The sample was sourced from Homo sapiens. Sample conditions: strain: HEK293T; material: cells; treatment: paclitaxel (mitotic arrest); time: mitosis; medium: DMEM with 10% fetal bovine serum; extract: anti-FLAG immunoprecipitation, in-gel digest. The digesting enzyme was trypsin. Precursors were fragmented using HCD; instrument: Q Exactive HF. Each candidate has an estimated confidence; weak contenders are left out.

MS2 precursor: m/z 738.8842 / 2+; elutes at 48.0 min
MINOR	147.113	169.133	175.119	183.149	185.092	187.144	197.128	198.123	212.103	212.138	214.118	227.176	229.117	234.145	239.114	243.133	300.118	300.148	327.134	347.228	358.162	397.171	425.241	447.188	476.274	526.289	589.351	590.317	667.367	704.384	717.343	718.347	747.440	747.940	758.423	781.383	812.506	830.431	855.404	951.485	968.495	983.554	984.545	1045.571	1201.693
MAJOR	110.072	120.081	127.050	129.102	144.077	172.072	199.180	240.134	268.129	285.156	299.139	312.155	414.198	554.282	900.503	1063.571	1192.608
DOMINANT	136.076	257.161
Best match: (cam)-NIEYPVDLEISK (0.75)
Measured neutral mass: 1475.754 Da
Peak annotations: 129.102 y1-H2O, 136.076 Y immonium, 144.077 a1, 147.113 y1, 169.133 PV-CO internal, 172.072 b1, 197.128 PV internal, 229.117 DL internal, 234.145 y2, 243.133 IE internal, 257.161 a2, 268.129 b2-NH3, 285.156 b2, 312.155 PVD internal, 347.228 y3, 358.162 DLE internal, 397.171 b3-NH3, 414.198 b3, 425.241 PVDL internal, 476.274 y4, 554.282 PVDLE internal, 589.351 y5, 667.367 PVDLEI internal, 704.384 y6, 900.503 y8, 1063.571 y9, 1192.608 y10